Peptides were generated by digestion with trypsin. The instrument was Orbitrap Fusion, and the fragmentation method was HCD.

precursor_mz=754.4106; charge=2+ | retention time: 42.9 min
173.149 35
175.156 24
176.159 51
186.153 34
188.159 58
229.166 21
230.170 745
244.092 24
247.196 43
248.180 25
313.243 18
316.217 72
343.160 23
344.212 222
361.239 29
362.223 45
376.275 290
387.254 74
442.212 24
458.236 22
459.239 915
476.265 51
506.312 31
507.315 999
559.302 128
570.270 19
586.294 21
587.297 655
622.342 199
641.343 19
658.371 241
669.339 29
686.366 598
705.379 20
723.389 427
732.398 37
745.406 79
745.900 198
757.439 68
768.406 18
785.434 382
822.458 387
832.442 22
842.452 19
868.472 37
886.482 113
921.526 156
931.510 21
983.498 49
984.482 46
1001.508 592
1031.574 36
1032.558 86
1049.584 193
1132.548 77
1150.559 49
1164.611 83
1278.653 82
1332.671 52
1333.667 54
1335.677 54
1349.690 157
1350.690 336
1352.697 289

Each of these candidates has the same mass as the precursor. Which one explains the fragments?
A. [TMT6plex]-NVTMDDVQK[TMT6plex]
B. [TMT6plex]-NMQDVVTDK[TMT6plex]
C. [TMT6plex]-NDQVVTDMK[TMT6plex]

(C)
Matched ions (b and y): 4 for A, 4 for B and 16 for C.

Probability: 99%
Interpreted peaks: cleaved tag (230.170) | int DQ (244.092) | a1 (316.217) | int DQV (343.160) | b1 (344.212) | y1 (376.275) | b2-NH3 (442.212) | b2 (459.239) | y2 (507.315) | a3 (559.302) | b3-NH3 (570.270) | b3 (587.297) | y3 (622.342) | a4 (658.371) | b4-NH3 (669.339) | b4 (686.366) | y4-H2O (705.379) | y4 (723.389) | precursor-H2O²⁺ (745.406) | precursor-NH3²⁺ (745.900) | a5 (757.439) | b5-NH3 (768.406) | b5 (785.434) | y5 (822.458) | b6-H2O (868.472) | b6 (886.482) | y6 (921.526) | b7-H2O (983.498) | b7-NH3 (984.482) | b7 (1001.508) | y7-H2O (1031.574) | y7-NH3 (1032.558) | y7 (1049.584) | b8 (1132.548) | y8 (1164.611)